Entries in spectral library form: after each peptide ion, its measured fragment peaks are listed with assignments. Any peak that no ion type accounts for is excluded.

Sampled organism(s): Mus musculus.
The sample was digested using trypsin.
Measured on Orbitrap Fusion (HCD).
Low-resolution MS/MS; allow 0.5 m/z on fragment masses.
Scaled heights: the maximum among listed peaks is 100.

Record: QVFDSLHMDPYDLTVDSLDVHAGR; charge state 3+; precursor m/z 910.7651
[
136.1;20 imm(Y)
175.1;10 y1
200.2;30 a2
228.1;14 b2
232.2;12 y2
303.1;12 y3
440.3;22 y4
485.3;12 y9++
535.0;14 y10++
539.3;16 y5
585.5;14 y11++
654.4;32 y6
655.3;13 y6 iso1
715.9;33 b12-H2O++
724.8;22 b12++
767.4;24 y7
854.4;29 y8
855.5;13 y8 iso1
905.2;27 precursor-H2O+++
969.5;100 y9
970.6;34 y9 iso1
1056.4;31 b9-NH3
1057.4;24 b9-NH3 iso1
1068.6;34 y10
1169.7;34 y11
1252.0;15 y22++
1282.7;13 y12
1431.6;11 b12-NH3
]
Confidence: 99%